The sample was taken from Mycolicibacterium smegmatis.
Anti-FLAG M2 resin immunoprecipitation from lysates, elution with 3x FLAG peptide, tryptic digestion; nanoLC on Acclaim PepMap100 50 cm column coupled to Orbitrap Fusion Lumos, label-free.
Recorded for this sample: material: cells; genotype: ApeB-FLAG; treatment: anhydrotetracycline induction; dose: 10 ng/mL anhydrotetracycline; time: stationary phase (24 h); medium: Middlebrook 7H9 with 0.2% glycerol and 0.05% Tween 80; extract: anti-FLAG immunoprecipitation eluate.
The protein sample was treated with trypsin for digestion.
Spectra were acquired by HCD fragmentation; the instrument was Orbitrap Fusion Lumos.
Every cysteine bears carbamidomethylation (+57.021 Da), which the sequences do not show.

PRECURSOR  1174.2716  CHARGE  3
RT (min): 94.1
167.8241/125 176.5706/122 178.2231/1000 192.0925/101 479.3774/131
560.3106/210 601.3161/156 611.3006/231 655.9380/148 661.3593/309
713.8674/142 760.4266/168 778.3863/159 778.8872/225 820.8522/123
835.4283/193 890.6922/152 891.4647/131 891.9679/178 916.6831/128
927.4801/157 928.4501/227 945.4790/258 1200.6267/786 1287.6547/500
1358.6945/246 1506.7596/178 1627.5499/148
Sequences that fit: {"LNSLFQGGQPVDVAELIAYFASPASNAVTGNTIR": "60%"}
Peak labels: 560.31 = y5, 611.30 = int PVDVAE, 661.36 = y6, 760.43 = y7, 928.45 = b9-17, 945.48 = b9, 1200.63 = y12, 1287.65 = y13, 1358.69 = y14